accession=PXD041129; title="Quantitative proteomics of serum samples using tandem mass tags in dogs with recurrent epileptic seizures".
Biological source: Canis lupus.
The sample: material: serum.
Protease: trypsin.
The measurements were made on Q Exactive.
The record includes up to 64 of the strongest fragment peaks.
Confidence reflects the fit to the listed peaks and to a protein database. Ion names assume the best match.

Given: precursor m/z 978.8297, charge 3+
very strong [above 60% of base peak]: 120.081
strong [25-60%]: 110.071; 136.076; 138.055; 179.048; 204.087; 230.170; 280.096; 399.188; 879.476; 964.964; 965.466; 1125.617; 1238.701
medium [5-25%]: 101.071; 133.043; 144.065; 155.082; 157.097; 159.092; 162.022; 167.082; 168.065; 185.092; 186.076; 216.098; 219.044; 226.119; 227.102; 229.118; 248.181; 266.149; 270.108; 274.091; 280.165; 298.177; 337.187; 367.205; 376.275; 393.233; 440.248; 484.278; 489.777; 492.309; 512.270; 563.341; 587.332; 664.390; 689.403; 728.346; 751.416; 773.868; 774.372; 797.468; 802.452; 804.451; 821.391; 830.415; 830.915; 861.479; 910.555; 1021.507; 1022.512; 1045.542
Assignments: Imm-Q = 101.07, Imm-F = 120.08, Imm-C(cam) = 133.04, Imm-Y = 136.08, y1 = 179.05, intact tag = 230.17, y2 = 280.10, int. LPS-H2O = 280.17, int. LPS = 298.18, b1 = 393.23, int. PSVD = 399.19, b2 = 492.31, int. PSVDI = 512.27, b3 = 563.34, b4 = 664.39, b5 = 751.42, b6-H2O = 861.48, b6 = 879.48, b8 = 1125.62, b9 = 1238.70
Plausible peptides: {"[+229.1629]-YVATSQVFLPSVDIIQGSDEYITC[+57.0215]": "fairly high, 90%"}
Modified residues: a TMT 6/10/11-plex tag on the N-terminus and carbamidomethylation on C24 | Chemical formula: C129[13C]4H205N28[15N]O43S | Mass error: +3.5 ppm | Matched intensity: 45% | Order taken from the database: V7-F8, P10-I22